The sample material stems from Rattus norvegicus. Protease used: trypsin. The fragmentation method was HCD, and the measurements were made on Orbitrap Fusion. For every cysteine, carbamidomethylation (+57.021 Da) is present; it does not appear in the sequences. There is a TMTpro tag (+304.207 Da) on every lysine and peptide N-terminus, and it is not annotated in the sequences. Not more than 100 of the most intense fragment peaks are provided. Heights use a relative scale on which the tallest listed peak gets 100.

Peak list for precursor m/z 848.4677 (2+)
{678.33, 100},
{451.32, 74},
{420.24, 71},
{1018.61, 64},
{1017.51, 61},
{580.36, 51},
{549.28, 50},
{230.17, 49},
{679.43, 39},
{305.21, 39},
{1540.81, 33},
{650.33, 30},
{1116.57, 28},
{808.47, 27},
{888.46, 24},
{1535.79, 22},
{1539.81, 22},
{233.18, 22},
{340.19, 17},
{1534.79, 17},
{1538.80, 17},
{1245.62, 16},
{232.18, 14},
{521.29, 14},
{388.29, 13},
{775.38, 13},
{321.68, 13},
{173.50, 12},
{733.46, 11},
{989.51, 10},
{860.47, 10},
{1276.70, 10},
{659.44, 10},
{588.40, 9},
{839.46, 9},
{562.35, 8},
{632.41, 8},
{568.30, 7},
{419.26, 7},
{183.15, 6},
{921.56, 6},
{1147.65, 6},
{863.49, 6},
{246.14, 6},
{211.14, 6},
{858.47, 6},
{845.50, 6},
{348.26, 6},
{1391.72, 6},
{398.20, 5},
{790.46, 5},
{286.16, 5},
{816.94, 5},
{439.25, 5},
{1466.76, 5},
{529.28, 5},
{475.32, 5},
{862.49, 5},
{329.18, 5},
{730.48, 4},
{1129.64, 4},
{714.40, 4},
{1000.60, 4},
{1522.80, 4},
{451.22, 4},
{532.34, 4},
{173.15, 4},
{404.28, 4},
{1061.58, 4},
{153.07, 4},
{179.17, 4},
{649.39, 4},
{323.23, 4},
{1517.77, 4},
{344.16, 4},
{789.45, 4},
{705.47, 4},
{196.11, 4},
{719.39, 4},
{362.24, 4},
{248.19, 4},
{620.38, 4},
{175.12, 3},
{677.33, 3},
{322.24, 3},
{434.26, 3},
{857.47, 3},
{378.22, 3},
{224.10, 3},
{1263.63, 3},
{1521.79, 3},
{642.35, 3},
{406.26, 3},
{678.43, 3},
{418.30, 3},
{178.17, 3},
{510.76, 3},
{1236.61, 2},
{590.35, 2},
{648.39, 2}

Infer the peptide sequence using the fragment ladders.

Precursor: m/z 848.4677; charge: 2+; neutral mass: 1694.921 Da.

y ladder (C-terminus first), start = water + proton (19.018):
y1 451.32: +432.30 = K(+304.21)
y2 580.36: +129.04 = E
y3 679.43: +99.07 = V
y4 808.47: +129.04 = E
y5 921.56: +113.09 = L/I
y6 1018.61: +97.05 = P
y7 1147.65: +129.04 = E
y8 1276.70: +129.05 = E
Intact peptide (MH+) less the final y ion: 419.23 = D with the terminal +304.21

The b series is read from the N-terminus and starts from a proton (1.007):
b1 420.24: +419.23 = D with the terminal +304.21
b2 549.28: +129.04 = E
b3 678.33: +129.05 = E
b4 775.38: +97.05 = P
b5 888.46: +113.08 = L/I
b6 1017.51: +129.05 = E
b7 1116.57: +99.06 = V
b8 1245.62: +129.05 = E
From the final b ion to the full peptide (MH+, water subtracted): 432.30 = K(+304.21)

The matched sequence, DEEPLEVEK, has a theoretical mass of 1694.922 Da. Caveat: nothing in these steps tells L from I.

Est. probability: 99%
Fragment assignments:
PL-CO internal: 183.15
PL internal: 211.14
intact tag: 305.21
EPL internal: 340.19
b1: 420.24
PLEV internal: 439.25
y1: 451.32
a2: 521.29
b2: 549.28
y2-H2O: 562.35
PLEVE internal: 568.30
y2: 580.36
a3: 650.33
b3: 678.33
y3: 679.43
b4: 775.38
y4-H2O: 790.46
y4: 808.47
p-H2O(2+): 839.46
a5: 860.47
b5: 888.46
y5: 921.56
a6: 989.51
y6-H2O: 1000.60
b6: 1017.51
y6: 1018.61
b7: 1116.57
y7-H2O: 1129.64
y7: 1147.65
b8: 1245.62
y8: 1276.70